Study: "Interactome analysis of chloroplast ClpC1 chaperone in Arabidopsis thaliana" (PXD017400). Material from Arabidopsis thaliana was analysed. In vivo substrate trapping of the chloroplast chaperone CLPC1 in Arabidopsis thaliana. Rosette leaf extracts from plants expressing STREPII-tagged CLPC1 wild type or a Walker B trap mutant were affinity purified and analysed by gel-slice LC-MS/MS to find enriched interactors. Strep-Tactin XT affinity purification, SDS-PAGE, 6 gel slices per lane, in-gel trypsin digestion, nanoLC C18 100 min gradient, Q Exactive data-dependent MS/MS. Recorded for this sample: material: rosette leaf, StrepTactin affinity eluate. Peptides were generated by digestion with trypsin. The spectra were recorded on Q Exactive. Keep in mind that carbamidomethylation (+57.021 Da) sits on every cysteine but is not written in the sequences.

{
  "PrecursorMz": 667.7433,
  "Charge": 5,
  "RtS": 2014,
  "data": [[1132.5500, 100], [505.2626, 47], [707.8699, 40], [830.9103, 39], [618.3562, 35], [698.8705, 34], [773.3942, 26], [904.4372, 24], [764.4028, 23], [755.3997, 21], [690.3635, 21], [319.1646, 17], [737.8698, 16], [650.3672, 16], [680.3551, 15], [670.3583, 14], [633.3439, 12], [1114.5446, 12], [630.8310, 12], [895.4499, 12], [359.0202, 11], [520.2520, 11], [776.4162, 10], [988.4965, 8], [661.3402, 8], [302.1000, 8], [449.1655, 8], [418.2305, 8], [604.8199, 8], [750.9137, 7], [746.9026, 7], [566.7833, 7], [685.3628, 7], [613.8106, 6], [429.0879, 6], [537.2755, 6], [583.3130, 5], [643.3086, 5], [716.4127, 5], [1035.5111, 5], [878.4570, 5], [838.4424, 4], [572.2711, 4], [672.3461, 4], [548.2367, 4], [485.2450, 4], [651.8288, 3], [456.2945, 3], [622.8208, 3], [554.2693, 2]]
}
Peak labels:
319.1646	y3
418.2305	y4
505.2626	y5
618.3562	y6
776.4162	y8
1035.5111	y11
1132.5500	y12
566.7833	y12^2
630.8310	y13^2
680.3551	y14^2
737.8698	y15^2
773.3942	y16^2
830.9103	y17^2
554.2693	y17^3
904.4372	y18^2
537.2755	b5
650.3672	b6
622.8208	b11^2
707.8699	b13^2
764.4028	b14^2
895.4499	b16^2
988.4965	b18^2
672.3461	y7-17
1114.5446	y12-18
520.2520	b5-17
633.3439	b6-17
613.8106	b11-18^2
670.3583	b12-18^2
698.8705	b13-18^2
755.3997	b14-18^2
302.1000	int DAD
449.1655	int FDAD
Best match: QASHLLKYDSTLGIFDADVKPSGDSALSVDGK
Confidence: 99%
Chemical formula: C146H232N38O51 | Mass error: +2.2 ppm | Backbone bonds with an ion: 17 of 31 | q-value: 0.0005